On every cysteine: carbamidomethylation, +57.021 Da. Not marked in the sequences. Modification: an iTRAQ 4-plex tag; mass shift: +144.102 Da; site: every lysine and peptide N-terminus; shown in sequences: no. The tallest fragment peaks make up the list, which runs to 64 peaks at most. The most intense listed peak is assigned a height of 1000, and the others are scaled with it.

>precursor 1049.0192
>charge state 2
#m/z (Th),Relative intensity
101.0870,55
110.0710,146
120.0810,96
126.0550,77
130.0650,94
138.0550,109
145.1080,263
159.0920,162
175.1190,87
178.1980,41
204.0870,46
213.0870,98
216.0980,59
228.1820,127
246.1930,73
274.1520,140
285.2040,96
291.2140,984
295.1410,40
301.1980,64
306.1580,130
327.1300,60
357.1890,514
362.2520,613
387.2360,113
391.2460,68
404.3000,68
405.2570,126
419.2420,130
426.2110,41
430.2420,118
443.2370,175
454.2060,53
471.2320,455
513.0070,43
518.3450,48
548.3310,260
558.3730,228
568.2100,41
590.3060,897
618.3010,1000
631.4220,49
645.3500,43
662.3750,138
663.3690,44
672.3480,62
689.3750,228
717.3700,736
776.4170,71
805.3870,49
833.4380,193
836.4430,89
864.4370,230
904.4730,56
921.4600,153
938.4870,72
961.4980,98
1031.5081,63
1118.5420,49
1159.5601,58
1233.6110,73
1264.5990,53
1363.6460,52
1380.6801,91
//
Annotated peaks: 291.2140 (y1 +K); 362.2520 (y2 +A); 548.3310 (y3 +W); 662.3750 (y4 +N); 776.4170 (y5 +N); 833.4380 (y6 +G); 904.4730 (y7 +A); 961.4980 (y8 +G); 1233.6110 (y11 +GQS); 1380.6801 (y12 +F); 357.1890 (b2 +PD); 471.2320 (b3 +N); 618.3010 (b4 +F); 717.3700 (b5 +V); 864.4370 (b6 +F); 921.4600 (b7 +G); 1264.5990 (b11); 645.3500 (y4-NH3); 1159.5601 (y10-NH3); 1363.6460 (y12-NH3); 454.2060 (b3-NH3); 1031.5081 (b8-H2O); 1118.5420 (b9-H2O); 443.2370 (a3); 590.3060 (a4); 689.3750 (a5); 836.4430 (a6); 216.0980 (internal QS); 120.0810 (imm F); 159.0920 (imm W); 145.1080 (tag ion)
First choice: PDNFVFGQSGAGNNWAK [99%]
Modifications: only the fixed ones; Monoisotopic mass: 2096.0319 Da; Error: -3.8 ppm; Explained intensity: 74%; Backbone bonds with an ion: 14 of 16; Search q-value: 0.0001; Measured neutral mass: 2096.024 Da; Residues whose order the peaks leave open: P1-D2, Q8-S9

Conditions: This sample is of Mus musculus origin. Conditions of this sample: material: sperm; itraq mix: Cmtm4 knockout and wild type. The peptides come from proteins digested with trypsin. Analysis was carried out on Q Exactive.